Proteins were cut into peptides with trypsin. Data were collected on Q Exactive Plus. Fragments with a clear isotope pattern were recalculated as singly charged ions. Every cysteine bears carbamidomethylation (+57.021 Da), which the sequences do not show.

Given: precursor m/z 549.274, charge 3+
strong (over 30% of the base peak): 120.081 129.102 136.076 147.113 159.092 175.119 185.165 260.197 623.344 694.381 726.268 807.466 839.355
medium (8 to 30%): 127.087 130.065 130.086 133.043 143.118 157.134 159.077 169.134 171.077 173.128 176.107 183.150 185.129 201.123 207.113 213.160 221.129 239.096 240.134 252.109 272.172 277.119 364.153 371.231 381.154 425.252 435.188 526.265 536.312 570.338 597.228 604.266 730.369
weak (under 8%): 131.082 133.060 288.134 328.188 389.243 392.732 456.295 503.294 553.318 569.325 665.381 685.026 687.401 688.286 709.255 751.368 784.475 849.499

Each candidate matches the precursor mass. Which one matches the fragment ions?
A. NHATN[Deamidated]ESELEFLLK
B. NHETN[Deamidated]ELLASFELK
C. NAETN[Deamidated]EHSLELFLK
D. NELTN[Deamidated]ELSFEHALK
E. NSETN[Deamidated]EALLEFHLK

It's B: NHETN[Deamidated]ELLASFELK.

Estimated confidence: 98%
Labelled peaks: {"120.081": "immonium F", "129.102": "y1-H2O", "130.086": "y1-NH3", "131.082": "int. AS-CO", "147.113": "y1", "157.134": "int. LA-CO", "159.077": "int. AS", "185.129": "int. LA", "252.109": "b2", "260.197": "y2", "277.119": "int. FE", "364.153": "int. SFE", "371.231": "y3-H2O", "381.154": "b3", "389.243": "y3", "435.188": "int. ASFE", "536.312": "y4", "597.228": "b5", "623.344": "y5", "694.381": "y6", "709.255": "b6-NH3", "726.268": "b6", "807.466": "y7", "839.355": "b7"}